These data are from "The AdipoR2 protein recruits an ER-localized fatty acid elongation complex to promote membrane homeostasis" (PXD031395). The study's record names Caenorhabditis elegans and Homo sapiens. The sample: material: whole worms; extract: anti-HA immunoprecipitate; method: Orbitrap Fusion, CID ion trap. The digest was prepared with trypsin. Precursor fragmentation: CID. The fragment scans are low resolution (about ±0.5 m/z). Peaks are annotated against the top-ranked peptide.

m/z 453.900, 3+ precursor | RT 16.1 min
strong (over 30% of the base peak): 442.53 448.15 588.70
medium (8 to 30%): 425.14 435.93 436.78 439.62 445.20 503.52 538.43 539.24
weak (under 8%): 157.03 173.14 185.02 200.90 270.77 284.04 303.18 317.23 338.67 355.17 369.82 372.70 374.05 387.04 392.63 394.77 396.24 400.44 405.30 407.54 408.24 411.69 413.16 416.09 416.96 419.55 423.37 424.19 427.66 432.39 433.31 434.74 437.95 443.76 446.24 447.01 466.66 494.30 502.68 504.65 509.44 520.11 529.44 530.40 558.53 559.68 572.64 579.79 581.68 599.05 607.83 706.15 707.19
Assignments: 372.70: y7 2+ | 503.52: y10 2+ | 539.24: y11 2+ | 588.70: y12 2+ | 425.14: y13 3+ | 185.02: b2 | 284.04: b3 | 355.17: b4 | 442.53: b5 | 448.15: p-H2O 3+
Peptide: SPVASSSADASPKR
Conf.: confident
Modified residues: none; Formula: C55H94N18O22; Share of listed intensity explained: 54%; Bond coverage: 6 of 13; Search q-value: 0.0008; From protein: HMG (hmg-11, G5EEL9); Position in protein: 81-94; Precursor neutral mass: 1358.678 Da